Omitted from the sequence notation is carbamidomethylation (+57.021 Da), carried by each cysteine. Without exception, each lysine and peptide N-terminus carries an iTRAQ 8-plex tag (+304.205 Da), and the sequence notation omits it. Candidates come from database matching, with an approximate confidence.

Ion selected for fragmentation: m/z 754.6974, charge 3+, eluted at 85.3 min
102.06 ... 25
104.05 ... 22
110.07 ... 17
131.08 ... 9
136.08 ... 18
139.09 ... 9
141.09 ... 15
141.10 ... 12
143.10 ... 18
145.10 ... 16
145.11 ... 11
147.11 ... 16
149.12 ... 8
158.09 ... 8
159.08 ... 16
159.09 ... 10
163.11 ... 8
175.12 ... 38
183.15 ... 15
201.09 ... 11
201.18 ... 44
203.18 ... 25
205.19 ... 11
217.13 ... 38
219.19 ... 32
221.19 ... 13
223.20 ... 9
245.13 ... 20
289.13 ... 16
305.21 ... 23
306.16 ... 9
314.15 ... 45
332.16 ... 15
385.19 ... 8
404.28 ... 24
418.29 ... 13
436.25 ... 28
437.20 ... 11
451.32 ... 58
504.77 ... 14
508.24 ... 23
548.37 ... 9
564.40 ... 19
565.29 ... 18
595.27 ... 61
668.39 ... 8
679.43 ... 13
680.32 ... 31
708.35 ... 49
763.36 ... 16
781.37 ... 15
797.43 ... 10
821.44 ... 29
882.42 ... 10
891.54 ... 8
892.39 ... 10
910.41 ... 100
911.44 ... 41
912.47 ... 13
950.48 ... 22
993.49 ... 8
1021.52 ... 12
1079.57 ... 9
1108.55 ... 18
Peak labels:
- y1, 175.12
- y2, 306.16
- y3, 437.20
- y4, 508.24
- y5, 595.27
- y6, 708.35
- y7, 821.44
- y8, 950.48
- y9, 1021.52
- y10, 1108.55
- b1, 436.25
- b2, 565.29
- b3, 680.32
- b4, 781.37
- b5, 910.41
- y1-NH3, 158.09
- y2-NH3, 289.13
- b4-H2O, 763.36
- a5, 882.42
- internal SA-CO, 131.08
- internal SA, 159.08
- internal AE, 201.09
- internal PF-CO, 217.13
- internal PF, 245.13
- internal PFS-H2O, 314.15
- internal PFS, 332.16
- E immonium, 102.06
- M immonium, 104.05
Plausible peptides:
1. MEDTEPFSAELLSAMMR - 99%
PTMs: only the fixed ones; Elemental formula: C89[13C]7H156N23[15N]O32S3; Calculated monoisotopic mass: 2261.0685 Da; Error: +0.8 ppm; Explained intensity: 54%; Protein match: Guanine nucleotide-binding protein G(o) subunit alpha (GNAO1, P09471); Residues: 114-130; Protein's organism: Homo sapiens; Measured neutral mass: 2261.070 Da
Probably mixed in: SYLENPAFMLLDLK [z=3] - y1 451.32, y2 564.40, b3 668.39, y3 679.43, b4 797.43, b7 1079.57

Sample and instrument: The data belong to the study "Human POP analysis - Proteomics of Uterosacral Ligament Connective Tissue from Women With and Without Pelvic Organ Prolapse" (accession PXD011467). The material is from Homo sapiens. Conditions of this sample: material: uterosacral ligament connective tissue. The proteins were cleaved with trypsin. What were the spectra measured on? Q Exactive.